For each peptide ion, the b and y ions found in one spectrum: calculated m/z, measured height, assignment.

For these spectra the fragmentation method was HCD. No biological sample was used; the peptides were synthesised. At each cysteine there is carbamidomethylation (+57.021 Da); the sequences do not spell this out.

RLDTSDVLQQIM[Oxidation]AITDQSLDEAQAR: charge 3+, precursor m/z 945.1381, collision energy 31
175.12(40) "y1"
246.16(21) "y2"
374.21(21) "y3"
385.22(13) "b3"
394.20(8) "b7++"
445.25(42) "y4"
450.74(18) "b8++"
486.27(6) "b4"
509.25(4) "y9++"
514.77(15) "b9++"
573.30(6) "b5"
574.29(60) "y5"
578.80(27) "b10++"
635.34(12) "b11++"
688.33(70) "b6"
689.32(79) "y6"
708.86(7) "b12++"
709.35(9) "y13++"
744.38(5) "b13++"
787.39(91) "b7"
802.41(36) "y7"
889.44(57) "y8"
900.48(79) "b8"
1017.50(34) "y9"
1028.54(54) "b9"
1130.56(10) "b20++"
1132.52(39) "y10"
1156.60(49) "b10"
1233.57(100) "y11"
1269.68(23) "b11"
1346.65(20) "y12"
1416.72(4) "b12"
1417.69(25) "y13"
1487.75(6) "b13"
1564.73(10) "y14"
1600.84(5) "b14"

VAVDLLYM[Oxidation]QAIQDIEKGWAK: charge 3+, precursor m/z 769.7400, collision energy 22
147.11(4) "y1"
171.11(55) "b2"
270.18(21) "b3"
385.21(18) "b4"
473.75(3) "y8++"
498.29(23) "b5"
537.78(4) "y9++"
589.35(3) "y5"
594.32(3) "y10++"
611.38(27) "b6"
629.84(10) "y11++"
693.87(9) "y12++"
718.39(4) "y6"
767.39(32) "y13++"
774.44(4) "b7"
848.92(100) "y14++"
905.46(76) "y15++"
962.01(34) "y16++"
1019.52(87) "y17++"
1069.05(76) "y18++"
1104.57(23) "y19++"

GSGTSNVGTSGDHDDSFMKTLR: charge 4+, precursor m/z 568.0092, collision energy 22
145.06(34) "b2"
175.12(2) "y1"
202.08(9) "b3"
303.13(20) "b4"
390.16(3) "b5"
417.20(3) "y10+++"
441.75(11) "y7++"
503.56(4) "y13+++"
504.20(2) "b6"
537.25(5) "y14+++"
556.25(100) "y15+++"
589.28(24) "y16+++"
603.27(4) "b7"
625.30(3) "y10++"
627.29(25) "y17+++"
656.30(90) "y18+++"
689.98(25) "y19+++"
708.99(82) "y20+++"
711.33(6) "y12++"
754.84(7) "y13++"
805.37(6) "y14++"
833.88(31) "y15++"
883.41(5) "y16++"
940.43(2) "y17++"
983.95(3) "y18++"

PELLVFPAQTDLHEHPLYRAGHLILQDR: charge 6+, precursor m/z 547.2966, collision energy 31
175.12(36) "y1"
227.10(44) "b2"
290.15(6) "y2"
340.19(88) "b3"
418.20(14) "y3"
453.27(68) "b4"
517.96(14) "y13+++"
531.29(56) "y4"
552.34(71) "b5"
563.65(8) "y14+++"
606.66(7) "y15+++"
608.98(19) "b16+++"
644.37(25) "y5"
652.35(29) "y16+++"
690.04(20) "y17+++"
699.41(24) "b6"
727.91(8) "y12++"
728.39(19) "y18+++"
757.46(4) "y6"
762.07(48) "y19+++"
776.44(100) "y13++"
804.76(15) "y20+++"
828.43(30) "y21+++"
844.97(45) "y14++"
864.44(3) "b15++"
909.49(22) "y15++"
912.97(7) "b16++"
978.02(10) "y16++"
1022.57(3) "y9"
1034.56(4) "y17++"
1092.08(3) "y18++"

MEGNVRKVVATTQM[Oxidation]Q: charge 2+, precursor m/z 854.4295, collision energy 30
147.08(28) "y1"
261.09(11) "b2"
294.11(100) "y2"
422.17(19) "y3"
432.15(4) "b4"
523.22(16) "y4"
531.22(4) "b5"
542.80(3) "b10++"
593.32(3) "b11++"
624.27(11) "y5"
643.85(6) "b12++"
687.32(10) "b6"
695.30(10) "y6"
707.88(26) "b13++"
724.39(16) "y13++"
781.39(23) "b14++"
788.91(4) "y14++"
794.37(7) "y7"
815.42(15) "b7"
914.49(31) "b8"
1013.56(56) "b9"
1084.59(40) "b10"
1185.64(24) "b11"
1286.69(20) "b12"
1414.75(36) "b13"

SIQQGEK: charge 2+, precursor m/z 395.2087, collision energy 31
147.11(67) "y1"
201.12(50) "b2"
333.18(42) "y3"
461.24(12) "y4"
589.29(100) "y5"

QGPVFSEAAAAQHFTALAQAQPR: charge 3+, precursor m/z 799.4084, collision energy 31
175.12(15) "y1"
186.09(4) "b2"
272.17(18) "y2"
283.14(17) "b3"
382.21(28) "b4"
400.23(7) "y3"
471.27(11) "y4"
529.28(18) "b5"
599.33(11) "y5"
620.33(13) "y11++"
670.36(26) "y6"
719.88(14) "y13++"
755.40(21) "y14++"
783.45(14) "y7"
790.92(27) "y15++"
826.44(35) "y16++"
854.48(17) "y8"
887.43(5) "b9"
890.96(30) "y17++"
934.47(100) "y18++"
955.53(40) "y9"
999.00(12) "b20++"
1008.01(93) "y19++"
1057.54(17) "y20++"
1102.60(30) "y10"
1106.07(9) "y21++"
1239.66(24) "y11"
1367.72(11) "y12"
1438.76(9) "y13"

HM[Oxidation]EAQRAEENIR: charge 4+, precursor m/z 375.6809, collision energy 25
175.12(72) "y1"
207.58(8) "b3++"
285.10(52) "b2"
288.20(82) "y2"
385.17(8) "b6++"
402.25(53) "y3"
414.14(100) "b3"
420.69(5) "b7++"
444.24(20) "y7++"
485.21(67) "b8++"
508.27(62) "y8++"
531.29(5) "y4"
543.79(7) "y9++"
549.74(31) "b9++"
606.76(14) "b10++"

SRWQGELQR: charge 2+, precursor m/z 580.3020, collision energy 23
175.12(94) "y1"
244.14(53) "b2"
416.26(89) "y3"
602.33(24) "y5"
730.38(31) "y6"
744.34(100) "b6"
857.43(37) "b7"
916.46(73) "y7"
985.48(98) "b8"